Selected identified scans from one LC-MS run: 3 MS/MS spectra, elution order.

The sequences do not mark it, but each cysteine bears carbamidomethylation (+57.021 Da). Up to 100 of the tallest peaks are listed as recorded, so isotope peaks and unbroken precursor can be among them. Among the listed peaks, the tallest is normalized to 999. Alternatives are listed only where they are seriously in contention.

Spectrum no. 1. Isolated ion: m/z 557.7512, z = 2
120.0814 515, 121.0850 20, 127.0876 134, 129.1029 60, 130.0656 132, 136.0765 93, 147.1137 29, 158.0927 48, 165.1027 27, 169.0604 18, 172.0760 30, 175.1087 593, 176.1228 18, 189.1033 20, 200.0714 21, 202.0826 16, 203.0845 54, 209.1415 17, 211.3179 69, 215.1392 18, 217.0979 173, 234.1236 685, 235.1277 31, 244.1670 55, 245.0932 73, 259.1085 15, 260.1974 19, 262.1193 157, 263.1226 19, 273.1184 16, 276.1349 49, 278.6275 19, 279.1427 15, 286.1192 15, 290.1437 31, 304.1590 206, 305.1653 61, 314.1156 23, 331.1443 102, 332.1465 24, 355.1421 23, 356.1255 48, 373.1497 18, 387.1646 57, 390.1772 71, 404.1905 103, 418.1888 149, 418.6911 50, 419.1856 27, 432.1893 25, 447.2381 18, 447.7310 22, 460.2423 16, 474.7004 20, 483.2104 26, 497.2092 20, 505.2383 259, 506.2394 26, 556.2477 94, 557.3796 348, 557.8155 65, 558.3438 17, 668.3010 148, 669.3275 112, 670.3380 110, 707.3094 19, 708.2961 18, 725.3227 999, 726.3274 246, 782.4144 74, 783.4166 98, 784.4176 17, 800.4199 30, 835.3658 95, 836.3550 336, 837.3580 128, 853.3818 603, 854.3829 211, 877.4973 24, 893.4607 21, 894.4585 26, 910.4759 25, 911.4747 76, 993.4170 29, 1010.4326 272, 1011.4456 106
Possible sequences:
1. NFQGYTNDR, 99%
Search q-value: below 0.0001 | Precursor neutral mass: 1113.488 Da
Peak labels:
120.0814 → imm. F
121.0850 → imm. F isotope
136.0765 → imm. Y
158.0927 → y1-NH3
234.1236 → a2
235.1277 → a2 isotope
245.0932 → b2-NH3
262.1193 → b2
263.1226 → b2 isotope
273.1184 → y2-NH3
276.1349 → FQ internal
290.1437 → y2
373.1497 → b3-NH3
387.1646 → y3-NH3
390.1772 → b3
404.1905 → y3
418.1888 → y7-H2O(2+)
418.6911 → y7-H2O(2+) isotope
505.2383 → y4
506.2394 → y4 isotope
668.3010 → y5
707.3094 → y6-H2O
708.2961 → y6-NH3
725.3227 → y6
726.3274 → y6 isotope
835.3658 → y7-H2O
836.3550 → y7-NH3
837.3580 → y7-NH3 isotope
853.3818 → y7
854.3829 → y7 isotope
Likely interfering peptide: AMQIIHDER (2+, m/z 556.78): b2 203.0845, b3 331.1443, y4 556.2477, y6 782.4144, y7 910.4759

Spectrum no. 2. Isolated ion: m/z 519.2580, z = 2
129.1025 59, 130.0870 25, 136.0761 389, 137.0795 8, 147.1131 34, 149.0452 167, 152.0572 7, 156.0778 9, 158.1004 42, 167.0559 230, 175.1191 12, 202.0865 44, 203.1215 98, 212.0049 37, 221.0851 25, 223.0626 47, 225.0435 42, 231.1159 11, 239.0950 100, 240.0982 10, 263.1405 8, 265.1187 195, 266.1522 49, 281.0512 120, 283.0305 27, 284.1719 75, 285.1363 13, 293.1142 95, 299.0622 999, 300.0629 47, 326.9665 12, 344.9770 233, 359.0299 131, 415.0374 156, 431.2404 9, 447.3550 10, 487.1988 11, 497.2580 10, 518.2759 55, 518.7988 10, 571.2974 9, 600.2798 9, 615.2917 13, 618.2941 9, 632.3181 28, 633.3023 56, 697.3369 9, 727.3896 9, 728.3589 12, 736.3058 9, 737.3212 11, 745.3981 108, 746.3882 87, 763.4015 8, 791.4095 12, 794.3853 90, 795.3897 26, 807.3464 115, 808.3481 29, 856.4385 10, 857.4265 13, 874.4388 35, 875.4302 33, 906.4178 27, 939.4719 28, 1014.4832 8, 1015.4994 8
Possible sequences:
1. YELNSFHK, 99%
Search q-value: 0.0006 | Precursor neutral mass: 1036.501 Da
Peak labels:
129.1025 → y1-H2O
130.0870 → y1-NH3
136.0761 → imm. Y
137.0795 → imm. Y isotope
147.1131 → y1
265.1187 → a2
284.1719 → y2
293.1142 → b2
431.2404 → y3
615.2917 → y5-NH3
632.3181 → y5
727.3896 → y6-H2O
737.3212 → b6-NH3
745.3981 → y6
856.4385 → y7-H2O
857.4265 → y7-NH3
874.4388 → y7

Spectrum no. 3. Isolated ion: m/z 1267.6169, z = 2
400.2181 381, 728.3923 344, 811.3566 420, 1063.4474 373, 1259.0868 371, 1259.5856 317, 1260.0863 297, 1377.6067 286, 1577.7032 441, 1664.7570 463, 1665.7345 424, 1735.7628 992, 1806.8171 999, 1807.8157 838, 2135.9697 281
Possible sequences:
1. NTLATNIAASSINSLHDSYEQER, 90%
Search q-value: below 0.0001 | Precursor neutral mass: 2533.219 Da
Peak labels:
400.2181 → b4
728.3923 → b7
811.3566 → y6
1063.4474 → y8
1259.0868 → parent-NH3(2+)
1259.5856 → parent-NH3(2+) isotope
1260.0863 → parent-NH3(2+) 2nd isotope
1377.6067 → y11
1577.7032 → y13
1664.7570 → y14
1735.7628 → y15
1806.8171 → y16
1807.8157 → y16 isotope

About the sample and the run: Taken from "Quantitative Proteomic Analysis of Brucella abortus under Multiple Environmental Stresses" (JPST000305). The sample was prepared from Brucella abortus. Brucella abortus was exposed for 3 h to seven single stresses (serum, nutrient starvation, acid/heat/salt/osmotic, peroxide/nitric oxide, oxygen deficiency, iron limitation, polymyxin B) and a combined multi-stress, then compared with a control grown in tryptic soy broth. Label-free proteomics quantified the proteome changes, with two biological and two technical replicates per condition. The proteins were cleaved with trypsin. Instrument of acquisition: Q Exactive.